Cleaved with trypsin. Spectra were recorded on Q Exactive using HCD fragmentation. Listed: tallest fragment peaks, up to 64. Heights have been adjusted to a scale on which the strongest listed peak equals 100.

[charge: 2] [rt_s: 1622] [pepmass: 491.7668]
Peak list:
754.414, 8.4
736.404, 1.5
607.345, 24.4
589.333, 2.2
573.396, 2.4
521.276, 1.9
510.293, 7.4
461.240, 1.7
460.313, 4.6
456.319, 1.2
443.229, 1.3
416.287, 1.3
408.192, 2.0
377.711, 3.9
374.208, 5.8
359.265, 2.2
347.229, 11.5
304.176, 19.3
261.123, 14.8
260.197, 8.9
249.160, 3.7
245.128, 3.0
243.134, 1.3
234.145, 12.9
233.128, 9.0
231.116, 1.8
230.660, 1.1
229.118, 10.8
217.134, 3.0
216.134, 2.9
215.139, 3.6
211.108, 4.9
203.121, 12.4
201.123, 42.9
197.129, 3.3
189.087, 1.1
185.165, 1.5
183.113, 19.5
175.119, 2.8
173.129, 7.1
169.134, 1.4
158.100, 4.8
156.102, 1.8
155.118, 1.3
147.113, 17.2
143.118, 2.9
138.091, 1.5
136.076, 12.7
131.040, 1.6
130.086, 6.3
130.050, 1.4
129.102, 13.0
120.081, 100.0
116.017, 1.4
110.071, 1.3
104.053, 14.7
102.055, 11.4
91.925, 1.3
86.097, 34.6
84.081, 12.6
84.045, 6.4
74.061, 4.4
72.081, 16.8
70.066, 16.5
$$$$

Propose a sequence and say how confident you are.
EVFPYLSK
Confidence: 99%

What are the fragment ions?
y1 (147.113) | y2 (234.145) | y3 (347.229) | y4 (510.293) | y5 (607.345) | y5^2 (304.176) | y6 (754.414) | y6^2 (377.711) | b2 (229.118) | y1-18 (129.102) | y1-17 (130.086) | y2-18 (216.134) | y5-18 (589.333) | y6-18 (736.404) | b2-18 (211.108) | a1 (102.055) | a2 (201.123) | internal-FP-28 (217.134) | internal-PY-28 (233.128) | internal-FP (245.128) | internal-PY (261.123) | internal-PYL (374.208) | internal-FPY (408.192) | internal-PYLS (461.240) | internal-FPYL (521.276) | imm P (70.066) | imm V (72.081) | imm E-18 (84.045) | imm K-17 (84.081) | imm L/I (86.097) | imm F (120.081) | imm Y (136.076)

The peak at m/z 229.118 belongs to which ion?
Assignment for m/z 229.118: b2, i.e. the first 2 residues (EV), charge 1+.

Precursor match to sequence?
The calculated value is m/z 491.7658, and the resulting error is +1.9 ppm.

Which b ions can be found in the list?
b2.

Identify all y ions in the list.
y1, y2, y3, y4, y5 and y6.